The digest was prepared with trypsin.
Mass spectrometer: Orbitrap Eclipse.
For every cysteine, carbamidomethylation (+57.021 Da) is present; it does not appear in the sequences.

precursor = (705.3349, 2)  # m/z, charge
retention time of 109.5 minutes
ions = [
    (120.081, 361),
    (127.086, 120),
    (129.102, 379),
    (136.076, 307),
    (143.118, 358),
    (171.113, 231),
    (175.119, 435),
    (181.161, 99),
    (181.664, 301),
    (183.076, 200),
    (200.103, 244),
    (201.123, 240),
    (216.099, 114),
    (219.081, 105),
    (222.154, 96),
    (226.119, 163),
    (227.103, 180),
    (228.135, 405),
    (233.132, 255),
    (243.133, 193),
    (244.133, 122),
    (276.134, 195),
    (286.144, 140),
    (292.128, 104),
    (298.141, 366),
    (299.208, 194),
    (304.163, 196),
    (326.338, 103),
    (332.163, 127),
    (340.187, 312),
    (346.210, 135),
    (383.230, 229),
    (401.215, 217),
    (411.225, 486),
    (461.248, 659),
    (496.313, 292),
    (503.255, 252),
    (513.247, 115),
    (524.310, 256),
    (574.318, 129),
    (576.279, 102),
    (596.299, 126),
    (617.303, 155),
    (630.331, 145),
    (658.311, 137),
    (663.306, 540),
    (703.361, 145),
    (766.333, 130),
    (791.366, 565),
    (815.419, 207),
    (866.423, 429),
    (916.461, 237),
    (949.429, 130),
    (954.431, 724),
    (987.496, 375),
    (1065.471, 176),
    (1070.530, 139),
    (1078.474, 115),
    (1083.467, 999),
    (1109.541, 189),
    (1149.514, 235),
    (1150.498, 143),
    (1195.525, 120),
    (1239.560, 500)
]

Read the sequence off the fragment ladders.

Precursor: m/z 705.3349; charge: 2+; neutral mass: 1408.655 Da.

Reading the y ions from the C-terminus, with water plus a proton (19.018) as the start:
y1 175.119: +156.101 = R
y? 461.248: +286.129 = a stretch that the mass alone does not identify
y? 576.279: +115.031 = D
y? 663.306: +87.027 = S
y? 791.366: +128.060 = Q
y? 954.431: +163.065 = Y
y? 1083.467: +129.036 = E
y? 1239.560: +156.093 = a mass that would fit R, or G + V
Intact peptide (MH+) less the final y ion: 170.10 = a mass that would fit A + V, or G + L/I

b series, reading in from the N-terminus, initial value a proton (1.007):
b2 171.113: +170.106 = a mass that would fit A + V, or G + L/I
b3 228.135: +57.022 = G
b? 949.429: +721.294 = a stretch that the mass alone does not identify

From b 228.135, y 1083.467 and the neutral mass: 99.07 = V

What the steps support is (170.106 Da)GVEYQSD(286.129 Da)R; they leave the rest open.

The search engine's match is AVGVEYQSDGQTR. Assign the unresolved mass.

170.106: AV, 170.106 by calculation
286.129: GQT, 286.128 by calculation
Whole peptide: calculated 1408.658 Da, measured 1408.655.

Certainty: very high
Explained peaks: 136.076 -> Y immonium | 143.118 -> a2 | 171.113 -> b2 | 175.119 -> y1 | 228.135 -> b3 | 461.248 -> y4 | 576.279 -> y5 | 663.306 -> y6 | 791.366 -> y7 | 949.429 -> b9 | 954.431 -> y8 | 1065.471 -> y9-H2O | 1083.467 -> y9 | 1239.560 -> y11